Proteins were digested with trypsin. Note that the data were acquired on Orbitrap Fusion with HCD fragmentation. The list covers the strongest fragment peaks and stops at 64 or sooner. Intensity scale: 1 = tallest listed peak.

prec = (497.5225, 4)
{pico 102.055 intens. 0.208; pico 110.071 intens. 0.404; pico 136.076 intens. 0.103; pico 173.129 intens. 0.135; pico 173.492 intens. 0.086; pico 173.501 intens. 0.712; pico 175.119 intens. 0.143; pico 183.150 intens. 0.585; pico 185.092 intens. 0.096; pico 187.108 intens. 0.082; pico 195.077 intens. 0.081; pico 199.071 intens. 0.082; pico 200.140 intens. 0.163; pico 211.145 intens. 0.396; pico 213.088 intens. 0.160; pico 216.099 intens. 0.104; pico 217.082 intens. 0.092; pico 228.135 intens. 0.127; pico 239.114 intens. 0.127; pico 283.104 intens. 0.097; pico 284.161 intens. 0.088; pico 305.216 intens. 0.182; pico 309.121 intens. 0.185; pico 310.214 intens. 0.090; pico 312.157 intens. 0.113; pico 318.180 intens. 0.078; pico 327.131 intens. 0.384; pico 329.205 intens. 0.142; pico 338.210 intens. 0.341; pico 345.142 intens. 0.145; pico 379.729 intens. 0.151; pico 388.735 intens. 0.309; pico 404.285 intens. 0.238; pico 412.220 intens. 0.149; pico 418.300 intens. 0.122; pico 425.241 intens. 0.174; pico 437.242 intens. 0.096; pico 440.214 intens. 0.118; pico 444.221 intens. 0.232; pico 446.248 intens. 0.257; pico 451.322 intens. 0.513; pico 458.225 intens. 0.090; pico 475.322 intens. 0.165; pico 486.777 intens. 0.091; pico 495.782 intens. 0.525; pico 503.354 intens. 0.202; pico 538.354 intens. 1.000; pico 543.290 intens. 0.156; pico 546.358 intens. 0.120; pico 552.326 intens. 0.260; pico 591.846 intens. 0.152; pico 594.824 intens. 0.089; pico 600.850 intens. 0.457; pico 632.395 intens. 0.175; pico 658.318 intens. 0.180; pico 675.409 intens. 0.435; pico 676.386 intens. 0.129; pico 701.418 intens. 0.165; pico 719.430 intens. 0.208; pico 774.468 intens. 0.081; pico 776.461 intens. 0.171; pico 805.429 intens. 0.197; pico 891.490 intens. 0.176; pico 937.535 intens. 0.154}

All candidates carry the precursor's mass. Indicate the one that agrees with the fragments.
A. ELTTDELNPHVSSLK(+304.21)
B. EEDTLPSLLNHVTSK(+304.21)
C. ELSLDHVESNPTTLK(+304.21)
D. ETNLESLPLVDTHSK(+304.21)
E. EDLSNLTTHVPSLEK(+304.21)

Option D: ETNLESLPLVDTHSK(+304.21). Matched b and y ions by option: 1 for A, 2 for B, 1 for C, 13 for D and 1 for E.

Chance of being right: 99%
Ion assignments: 102.055 (a1), 110.071 (immonium H), 183.150 (int(LP-CO)), 199.071 (int(ES-H2O)), 200.140 (int(NL-CO)), 211.145 (int(LP)), 213.088 (b2-H2O), 216.099 (int(TN)), 217.082 (int(ES)), 228.135 (int(NL)), 239.114 (int(TH)), 305.216 (cleaved tag), 310.214 (int(PLV)), 327.131 (b3-H2O), 329.205 (y3-H2O^2), 338.210 (y3^2), 345.142 (b3), 379.729 (y4-H2O^2), 388.735 (y4^2), 425.241 (int(PLVD)), 437.242 (y5-H2O^2), 440.214 (b4-H2O), 446.248 (y5^2), 451.322 (y1), 458.225 (b4), 486.777 (y6-H2O^2), 495.782 (y6^2), 538.354 (y2), 552.326 (y7^2), 591.846 (y8-H2O^2), 600.850 (y8^2), 675.409 (y3), 776.461 (y4), 891.490 (y5)